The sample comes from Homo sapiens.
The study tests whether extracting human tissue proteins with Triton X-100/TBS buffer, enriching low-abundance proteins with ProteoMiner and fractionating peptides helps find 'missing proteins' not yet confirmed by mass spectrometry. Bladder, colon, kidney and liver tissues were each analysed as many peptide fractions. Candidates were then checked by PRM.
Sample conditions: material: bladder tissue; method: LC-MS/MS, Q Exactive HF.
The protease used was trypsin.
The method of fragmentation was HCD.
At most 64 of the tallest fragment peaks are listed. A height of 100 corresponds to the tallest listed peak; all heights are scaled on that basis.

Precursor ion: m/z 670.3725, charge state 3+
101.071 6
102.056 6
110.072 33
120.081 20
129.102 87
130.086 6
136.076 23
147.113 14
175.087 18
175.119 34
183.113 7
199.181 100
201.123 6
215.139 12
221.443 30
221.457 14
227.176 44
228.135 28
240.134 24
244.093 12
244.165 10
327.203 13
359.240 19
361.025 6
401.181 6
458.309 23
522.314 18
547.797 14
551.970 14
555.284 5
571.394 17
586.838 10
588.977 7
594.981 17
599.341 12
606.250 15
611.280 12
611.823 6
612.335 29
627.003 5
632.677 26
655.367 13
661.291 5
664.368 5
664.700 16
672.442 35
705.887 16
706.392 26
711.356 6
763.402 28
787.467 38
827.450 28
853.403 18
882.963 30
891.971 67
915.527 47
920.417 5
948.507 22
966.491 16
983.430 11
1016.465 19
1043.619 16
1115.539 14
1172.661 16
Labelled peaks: y1+ +R (175.119), y3+ +AL (359.240), y4+ +V (458.309), y5+ +L (571.394), y6+ +T (672.442), y7+ +D (787.467), y8+ +Q (915.527), y9+ +K (1043.619), y9++ (522.314), y10+ +E (1172.661), y10++ (586.838), y11++ +H (655.367), y12++ +T (705.887), y13++ +D (763.402), y14++ +K (827.450), y14+++ (551.970), y15++ +E (891.971), y15+++ (594.981), y16++ +L (948.507), y16+++ (632.677), b2+ +LL (227.176), b5+ +EKD (599.341), b8+ +THE (966.491), b9++ +K (547.797), b10++ +Q (611.823), y15-H2O++ (882.963), b12-NH3++ (711.356), a2+ (199.181), precursor-H2O+++ (664.368), precursor-NH3+++ (664.700), int(TL) (215.139), int(QD) (244.093), immonium Q (101.071), immonium E (102.056), immonium H (110.072), y12++ isotope (706.392)
Leading candidate: LLEKDTHEKQDTLVALR (very high, 99%)
Modified residues: none
Formula: C87H149N25O29
Precursor error: +0.2 ppm
Bonds covered: 15 of 16
Protein: RUN and FYVE domain-containing protein 1 (RUFY1, Q96T51)
Order taken from the database: A15-L16